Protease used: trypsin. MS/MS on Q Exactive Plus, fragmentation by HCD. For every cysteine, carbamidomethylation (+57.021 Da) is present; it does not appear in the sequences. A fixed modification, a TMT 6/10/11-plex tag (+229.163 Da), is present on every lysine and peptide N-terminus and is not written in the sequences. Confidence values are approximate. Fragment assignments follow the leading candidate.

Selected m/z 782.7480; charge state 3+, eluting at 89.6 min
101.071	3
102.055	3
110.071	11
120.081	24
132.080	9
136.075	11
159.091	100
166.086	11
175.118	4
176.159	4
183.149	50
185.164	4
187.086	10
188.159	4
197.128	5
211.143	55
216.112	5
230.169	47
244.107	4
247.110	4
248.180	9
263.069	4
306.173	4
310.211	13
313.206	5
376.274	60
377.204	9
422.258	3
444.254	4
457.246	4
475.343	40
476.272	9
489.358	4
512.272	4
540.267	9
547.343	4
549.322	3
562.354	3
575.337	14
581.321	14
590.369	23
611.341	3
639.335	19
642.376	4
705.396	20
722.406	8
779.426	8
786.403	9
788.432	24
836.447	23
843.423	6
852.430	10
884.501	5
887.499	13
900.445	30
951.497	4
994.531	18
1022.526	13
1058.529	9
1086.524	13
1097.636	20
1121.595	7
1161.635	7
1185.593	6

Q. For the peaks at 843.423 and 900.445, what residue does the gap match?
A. The step is 57.022; glycine (G) has residue mass 57.021 and matches it.

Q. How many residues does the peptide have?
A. 16 amino acid residues.

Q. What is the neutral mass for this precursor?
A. By the relation M = (m/z − 1.00728) × 3, M is 2345.222 Da.

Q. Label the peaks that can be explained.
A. 376.274 y1 +K, 475.343 y2 +V, 590.369 y3 +D, 705.396 y4 +D, 852.430 y5 +M(ox), 951.497 y6 +V, 1161.635 y8 +PL, 581.321 y8++, 377.204 b1 +M(ox), 540.267 b2 +Y, 639.335 b3 +V, 786.403 b4 +F, 843.423 b5 +G, 900.445 b6 +G, 1086.524 b7 +W, 1185.593 b8 +V, 788.432 y5-CH4SO, 887.499 y6-CH4SO, 1097.636 y8-CH4SO, 549.322 y8-CH4SO++, 476.272 b2-CH4SO, 575.337 b3-CH4SO, 722.406 b4-CH4SO, 779.426 b5-CH4SO, 836.447 b6-CH4SO, 1022.526 b7-CH4SO, 1121.595 b8-CH4SO, 512.272 a2, 611.341 a3, 1058.529 a7, 183.149 int(PL-CO), 197.128 int(VP), 211.143 int(PL), 216.112 int(GW-CO), 244.107 int(GW), 247.110 int(VM(ox)), 263.069 int(M(ox)D), 310.211 int(VPL), 457.246 int(PLVM(ox)), 120.081 imm(F), 136.075 imm(Y), 159.091 imm(W), 230.169 intact tag

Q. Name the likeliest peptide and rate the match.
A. M(ox)YVFGGWVPLVM(ox)DDVK
Estimated probability: 99%

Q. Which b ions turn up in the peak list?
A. b1, b2, b3, b4, b5, b6, b7 and b8.

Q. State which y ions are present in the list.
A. y1, y2, y3, y4, y5, y6 and y8.

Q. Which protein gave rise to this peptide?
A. Host cell factor 1 (Hcfc1, Q61191), residues 267 to 282.